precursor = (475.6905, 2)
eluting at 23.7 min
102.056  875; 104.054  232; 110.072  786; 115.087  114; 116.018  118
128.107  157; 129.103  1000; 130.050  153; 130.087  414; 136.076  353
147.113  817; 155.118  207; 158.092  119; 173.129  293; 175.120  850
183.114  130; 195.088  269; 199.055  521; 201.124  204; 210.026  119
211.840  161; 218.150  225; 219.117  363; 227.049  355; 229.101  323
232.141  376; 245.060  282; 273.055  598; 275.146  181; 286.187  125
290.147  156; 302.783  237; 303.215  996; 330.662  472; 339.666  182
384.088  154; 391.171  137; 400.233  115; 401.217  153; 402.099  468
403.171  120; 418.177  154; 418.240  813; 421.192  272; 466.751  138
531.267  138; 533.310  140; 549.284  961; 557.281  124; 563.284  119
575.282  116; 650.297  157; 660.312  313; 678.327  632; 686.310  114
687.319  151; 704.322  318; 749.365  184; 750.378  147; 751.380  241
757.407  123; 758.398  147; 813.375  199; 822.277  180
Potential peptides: {"C(pyrocam)EEMDRK": "moderate, 75%"}
Assigned peaks: 102.056 = immonium E, 104.054 = immonium M, 116.018 = a1, 129.103 = y1-H2O, 130.087 = y1-NH3, 147.113 = y1, 245.060 = a2, 273.055 = b2, 275.146 = y4^2, 286.187 = y2-NH3, 303.215 = y2, 330.662 = y5-H2O^2, 339.666 = y5^2, 384.088 = b3-H2O, 400.233 = y3-H2O, 401.217 = y3-NH3, 402.099 = b3, 418.240 = y3, 531.267 = y4-H2O, 549.284 = y4, 660.312 = y5-H2O, 678.327 = y5

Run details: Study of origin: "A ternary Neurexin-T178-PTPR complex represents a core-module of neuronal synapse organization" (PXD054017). The study's record names Mus musculus and Rattus norvegicus. The enzyme used for digestion was trypsin. Peptides were fragmented with HCD.